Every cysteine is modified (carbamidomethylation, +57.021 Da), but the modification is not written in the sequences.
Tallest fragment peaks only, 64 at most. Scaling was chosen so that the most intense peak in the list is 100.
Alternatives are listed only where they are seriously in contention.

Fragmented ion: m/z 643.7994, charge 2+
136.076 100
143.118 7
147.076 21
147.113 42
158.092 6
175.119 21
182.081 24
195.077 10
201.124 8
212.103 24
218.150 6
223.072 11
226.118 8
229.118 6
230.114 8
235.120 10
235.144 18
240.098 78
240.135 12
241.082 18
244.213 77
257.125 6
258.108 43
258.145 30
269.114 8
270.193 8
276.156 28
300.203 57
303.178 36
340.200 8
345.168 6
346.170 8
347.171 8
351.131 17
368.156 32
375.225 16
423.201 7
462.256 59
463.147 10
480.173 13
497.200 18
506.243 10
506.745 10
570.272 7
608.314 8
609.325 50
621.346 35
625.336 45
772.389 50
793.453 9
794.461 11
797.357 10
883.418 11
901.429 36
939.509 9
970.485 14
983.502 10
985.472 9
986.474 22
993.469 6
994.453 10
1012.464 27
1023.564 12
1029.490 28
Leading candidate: EQQEYFSVEK
Confidence: 99%
Chemical formula: C57H83N13O21
Calculated monoisotopic mass: 1285.5826 Da
Backbone bonds with an ion: 8 of 9
Order not shown by the fragments: E1-Q2
Ions assigned: 136.076 immonium Y, 240.098 b2-H2O, 462.256 y4, 772.389 y6, 609.325 y5, 258.108 b2, 147.113 y1, 901.429 y7, 368.156 b3-H2O, 258.145 y2-H2O, 1029.490 y8, 276.156 y2, 1012.464 y8-NH3, 241.082 b2-NH3, 497.200 b4-H2O, 375.225 y3, 883.418 y7-H2O, 506.745 y8-H2O(2+)+i, 506.243 y8-H2O(2+), 230.114 a2, 201.124 internal-VE-CO, 570.272 y9-H2O(2+), 229.118 internal-VE, 257.125 internal-QQ

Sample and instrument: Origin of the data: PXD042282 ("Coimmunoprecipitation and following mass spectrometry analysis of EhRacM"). The sample material stems from Entamoeba histolytica HM-1:IMSS. The sample: strain: HM-1:IMSS; material: trophozoites; genotype: HA-EhRacM overexpression; treatment: DSP crosslinking; medium: BIS medium; extract: anti-HA co-immunoprecipitation eluate. Protease: trypsin. Instrument used: Orbitrap Fusion Lumos.